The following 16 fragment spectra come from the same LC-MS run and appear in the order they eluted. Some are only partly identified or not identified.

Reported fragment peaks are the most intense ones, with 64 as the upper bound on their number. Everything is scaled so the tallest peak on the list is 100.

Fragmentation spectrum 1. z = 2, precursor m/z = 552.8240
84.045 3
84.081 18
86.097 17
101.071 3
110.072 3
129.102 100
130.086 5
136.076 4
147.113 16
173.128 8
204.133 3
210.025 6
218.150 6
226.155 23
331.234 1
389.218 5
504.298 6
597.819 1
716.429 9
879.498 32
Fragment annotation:
- y1, 147.113
- y2, 218.150
- y3, 331.234
- y7, 716.429
- y8, 879.498
- y9++, 504.298
- b2, 226.155
- b3, 389.218
- y1-H2O, 129.102
- y1-NH3, 130.086
- immonium Q-NH3, 84.045
- immonium K-NH3, 84.081
- immonium L/I, 86.097
- immonium Q, 101.071
- immonium Y, 136.076
Match: PKYGSQILAK
Match confidence: 0.99
Alternative assignments: none close
Bonds covered: 6 of 9
Taxon: Pseudomonas putida

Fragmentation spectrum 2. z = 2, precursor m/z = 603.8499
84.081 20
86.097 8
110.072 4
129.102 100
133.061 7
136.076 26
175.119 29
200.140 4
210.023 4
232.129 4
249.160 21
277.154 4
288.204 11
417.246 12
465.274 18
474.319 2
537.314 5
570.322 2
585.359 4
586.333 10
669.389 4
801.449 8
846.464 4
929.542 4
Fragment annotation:
- y1, 133.061
- y2, 232.129
- y8, 801.449
- y9, 929.542
- y9++, 465.274
- b2, 277.154
- b8, 846.464
- b10++, 537.314
- a2, 249.160
- immonium K-NH3, 84.081
- immonium L/I, 86.097
- immonium Y, 136.076
Match: YLKGELAAKVN via the M+1 peak
Match confidence: 0.99
Alternative assignments: none close
Bonds covered: 5 of 10
Taxon: Pseudomonas putida

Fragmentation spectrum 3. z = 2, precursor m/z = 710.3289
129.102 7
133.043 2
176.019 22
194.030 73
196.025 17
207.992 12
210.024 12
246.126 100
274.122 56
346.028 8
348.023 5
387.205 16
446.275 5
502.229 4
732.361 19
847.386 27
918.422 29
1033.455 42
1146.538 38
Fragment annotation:
- y4, 446.275
- y7, 732.361
- y8, 847.386
- y9, 918.422
- y10, 1033.455
- y11, 1146.538
- b2, 274.122
- b3, 387.205
- b4, 502.229
- a1, 133.043
- a2, 246.126
Match: C[Carbamidomethyl]LLDAN[Deamidated]GNDLASR
Match confidence: 0.98
Alternative assignments: none close
Bonds covered: 6 of 12
Taxon: Pseudomonas putida

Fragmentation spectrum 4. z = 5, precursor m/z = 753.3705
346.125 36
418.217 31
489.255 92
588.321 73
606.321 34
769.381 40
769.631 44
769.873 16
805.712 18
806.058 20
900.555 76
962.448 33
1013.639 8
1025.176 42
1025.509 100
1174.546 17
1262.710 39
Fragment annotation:
- y3, 418.217
- y4, 489.255
- y5, 588.321
- y12, 1174.546
- y30+++, 1025.176
- b14++, 769.873
- int TDE, 346.125
- y30+++ 13C, 1025.509
Match: LDTDEIPSDADLRPGAAC[Carbamidomethyl]KPVQHVAAGSNDAVAGWR via the M+3 peak
Match confidence: 0.60
Alternative assignments: none close

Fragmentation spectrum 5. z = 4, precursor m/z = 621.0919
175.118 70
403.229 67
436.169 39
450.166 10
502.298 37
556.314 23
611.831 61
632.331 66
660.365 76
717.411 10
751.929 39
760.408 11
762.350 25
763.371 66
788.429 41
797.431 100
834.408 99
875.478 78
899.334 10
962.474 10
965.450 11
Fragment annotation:
- y1, 175.118
- y3, 403.229
- y4, 502.298
- y6, 660.365
- y8, 788.429
- b12++, 717.411
- b13++, 797.431
- b15++, 875.478
Match: AIQVLREQRPELC[Carbamidomethyl]VGAGTVLDR via the M+1 peak
Match confidence: 0.90
Alternative assignments: none close
Bonds covered: 8 of 21

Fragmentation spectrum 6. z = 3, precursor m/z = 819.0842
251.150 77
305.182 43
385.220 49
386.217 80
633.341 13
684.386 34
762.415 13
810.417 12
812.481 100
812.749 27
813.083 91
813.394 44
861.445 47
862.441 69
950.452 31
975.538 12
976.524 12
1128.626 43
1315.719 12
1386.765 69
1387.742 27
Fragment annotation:
- y3, 305.182
- b3, 385.220
- b5, 684.386
- b6, 812.481
- b15++, 950.452
- parent-H2O+++, 812.749
- parent-NH3+++, 813.083
- int LH, 251.150
Match: RLDWIKPWSSVQQC[Carbamidomethyl]DLHTGK via the M+1 peak
Match confidence: 0.90
Alternative assignments: none close
Bonds covered: 5 of 19
Taxon: Pseudomonas putida

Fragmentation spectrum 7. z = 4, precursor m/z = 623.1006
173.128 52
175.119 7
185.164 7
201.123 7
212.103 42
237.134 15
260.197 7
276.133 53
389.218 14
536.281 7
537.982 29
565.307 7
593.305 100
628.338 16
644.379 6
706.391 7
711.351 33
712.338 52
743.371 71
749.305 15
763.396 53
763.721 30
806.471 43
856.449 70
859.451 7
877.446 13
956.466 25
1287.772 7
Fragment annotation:
- y2, 260.197
- y12, 1287.772
- y12++, 644.379
- y15++, 806.471
- y15+++, 537.982
- b2, 237.134
- b5, 536.281
- b6, 593.305
- b7, 706.391
- b8, 763.396
- b9, 877.446
- b9-H2O, 859.451
- a6, 565.307
Match: HVEAVGLGNPNITATVEGDKIILK via the M+1 peak
Match confidence: 0.90
Alternative assignments: none close
Bonds covered: 8 of 23
Taxon: Pseudomonas putida

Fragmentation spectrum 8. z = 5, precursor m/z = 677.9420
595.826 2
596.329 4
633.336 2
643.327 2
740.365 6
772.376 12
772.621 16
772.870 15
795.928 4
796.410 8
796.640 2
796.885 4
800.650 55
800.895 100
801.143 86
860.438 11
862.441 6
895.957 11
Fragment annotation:
- y11++, 595.826
- y16++, 860.438
- y17++, 895.957
- y18+++, 643.327
- y11++ 13C, 596.329
Match: AILEQMRIDEEQHAESALEAGGYRFPAPVR via the M+2 peak
Match confidence: 0.40
Alternative assignments: AILEQM[Oxidation]RVDEEQHAESALEAGGYRFPAPVR [0.15]
More than one peptide fits the precursor and some of the fragments.

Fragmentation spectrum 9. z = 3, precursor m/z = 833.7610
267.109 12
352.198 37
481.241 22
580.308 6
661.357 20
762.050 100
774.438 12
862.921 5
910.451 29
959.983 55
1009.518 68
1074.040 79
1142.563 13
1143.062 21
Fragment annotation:
- y6, 661.357
- y7, 774.438
- y17++, 910.451
- y18++, 959.983
- y19++, 1009.518
- y20++, 1074.040
- y21++, 1142.563
- y21+++, 762.050
- b3, 352.198
- b4, 481.241
- b5, 580.308
- b16++, 862.921
- int HE, 267.109
- y21++ 13C, 1143.062
Match: TLHEVVSGERDALMADITASLNR via the M+1 peak
Match confidence: 0.90
Alternative assignments: none close
Bonds covered: 7 of 22
Taxon: Pseudomonas putida

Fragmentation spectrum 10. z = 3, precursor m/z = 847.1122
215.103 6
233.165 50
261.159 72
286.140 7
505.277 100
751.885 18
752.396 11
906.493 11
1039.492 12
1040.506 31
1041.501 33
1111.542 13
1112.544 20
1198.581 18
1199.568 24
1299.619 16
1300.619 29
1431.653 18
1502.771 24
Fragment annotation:
- y13, 1502.771
- y13++, 751.885
- y16++, 906.493
- b2, 215.103
- b3, 286.140
Match: DVAAGGQGAPLVPAFHETLFSQLGR via the M+1 peak
Match confidence: 0.60
Alternative assignments: none close

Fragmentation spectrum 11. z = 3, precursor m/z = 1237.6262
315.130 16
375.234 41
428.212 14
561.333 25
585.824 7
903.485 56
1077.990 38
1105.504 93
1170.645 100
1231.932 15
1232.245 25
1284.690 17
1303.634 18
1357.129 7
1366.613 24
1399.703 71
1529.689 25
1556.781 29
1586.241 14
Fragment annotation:
- y3, 375.234
- y5, 561.333
- y8, 903.485
- y11, 1170.645
- y11++, 585.824
- y12, 1284.690
- y13, 1399.703
Match: ATDLSPETVHLYLQESAVENIDNPAVNEVSVSLR via the M+1 peak
Match confidence: 0.60
Alternative assignments: none close

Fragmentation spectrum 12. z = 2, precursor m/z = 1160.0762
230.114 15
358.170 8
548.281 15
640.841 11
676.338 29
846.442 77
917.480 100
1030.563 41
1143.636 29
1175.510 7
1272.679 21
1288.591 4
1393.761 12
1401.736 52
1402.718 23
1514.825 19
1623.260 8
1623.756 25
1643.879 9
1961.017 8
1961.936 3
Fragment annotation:
- y5, 548.281
- y6, 676.338
- y8, 846.442
- y9, 917.480
- y10, 1030.563
- y11, 1143.636
- y12, 1272.679
- y13, 1401.736
- y14, 1514.825
- y15, 1643.879
- b2, 230.114
- b3, 358.170
- b10, 1175.510
- b11, 1288.591
Match: TQQSTEEIEELIAGLQSGTQR via the M+1 peak
Match confidence: 0.99
Alternative assignments: none close
Bonds covered: 12 of 20
Taxon: Pseudomonas putida

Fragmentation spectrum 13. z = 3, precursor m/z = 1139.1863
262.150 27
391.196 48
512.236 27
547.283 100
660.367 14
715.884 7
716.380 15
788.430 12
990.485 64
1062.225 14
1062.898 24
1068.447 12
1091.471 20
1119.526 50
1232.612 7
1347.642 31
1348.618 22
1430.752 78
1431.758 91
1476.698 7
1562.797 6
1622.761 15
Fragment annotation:
- y2, 262.150
- y3, 391.196
- y5, 547.283
- y6, 660.367
- y7, 788.430
- y9, 990.485
- y10, 1119.526
- y11, 1232.612
- y12, 1347.642
- y14, 1622.761
- b9, 1068.447
Match: LMTEVDYTDISDPFYFQDLESDQIGVESR via the M+3 peak
Match confidence: 0.90
Alternative assignments: none close
Bonds covered: 11 of 28
Taxon: Pseudomonas putida

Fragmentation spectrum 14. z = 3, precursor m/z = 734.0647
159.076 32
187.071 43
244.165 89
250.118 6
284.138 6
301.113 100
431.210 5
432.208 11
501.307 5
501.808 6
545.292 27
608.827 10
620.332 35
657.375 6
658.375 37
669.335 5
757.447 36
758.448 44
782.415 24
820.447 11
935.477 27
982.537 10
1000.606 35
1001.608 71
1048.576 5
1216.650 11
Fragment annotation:
- y6, 620.332
- y8, 820.447
- y9, 935.477
- y10, 1048.576
- y12, 1216.650
- y12++, 608.827
- b6, 669.335
- b7, 782.415
- b9, 982.537
Match: AHEIFALLSPALDSISTAVSR via the M+2 peak
Match confidence: 0.90
Alternative assignments: none close
Bonds covered: 7 of 20
Taxon: Pseudomonas putida

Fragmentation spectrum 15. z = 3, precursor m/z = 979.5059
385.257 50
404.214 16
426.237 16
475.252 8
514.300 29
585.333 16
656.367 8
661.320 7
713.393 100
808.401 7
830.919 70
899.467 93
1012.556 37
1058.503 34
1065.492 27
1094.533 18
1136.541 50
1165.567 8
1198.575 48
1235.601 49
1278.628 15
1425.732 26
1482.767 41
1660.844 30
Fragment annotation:
- y3, 385.257
- y4, 514.300
- y5, 585.333
- y6, 656.367
- y7, 713.393
- y8, 899.467
- y9, 1012.556
- y13, 1425.732
Match: KLNMGSQYLGAFTVGDQLLWGAAEPLR via the M+1 peak
Match confidence: 0.40
Alternative assignments: KLN[Deamidated]MGSQYLGAFTVGDQLLWGAAEPLR [0.25]; KLNMGSQYIGAFTVGDQLLWGAAEPLR via the M+1 peak [0.15]; KLNMGSQ[Deamidated]YLGAFTVGDQLLWGAAEPLR [0.05]

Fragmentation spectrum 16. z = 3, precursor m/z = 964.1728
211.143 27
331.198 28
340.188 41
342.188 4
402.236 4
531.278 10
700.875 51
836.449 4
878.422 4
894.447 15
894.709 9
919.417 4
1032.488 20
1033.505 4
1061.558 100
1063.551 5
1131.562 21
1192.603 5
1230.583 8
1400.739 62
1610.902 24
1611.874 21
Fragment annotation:
- y3, 331.198
- y4, 402.236
- y8, 836.449
- y10, 1061.558
- y10++, 531.278
- y13, 1400.739
- y13++, 700.875
- y15, 1610.902
- b8, 919.417
- b9, 1032.488
- b10, 1131.562
- int PL, 211.143
- int PLE, 340.188
Match: NAFTQIDELVM[Oxidation]PLPLEPQGYTIAPSK via the M+2 peak
Match confidence: 0.90
Alternative assignments: none close
Bonds covered: 9 of 25
Taxon: Pseudomonas putida

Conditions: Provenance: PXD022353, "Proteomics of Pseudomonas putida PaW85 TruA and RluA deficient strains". Material from Pseudomonas putida KT2440 was analysed. Conditions of this sample: strain: PaW85 (KT2440 isogenic); material: whole cells; genotype: truA deletion; medium: M9 glucose + casamino acids; time: mid-log phase. The digestion used trypsin. The peptides were measured on LTQ Orbitrap XL.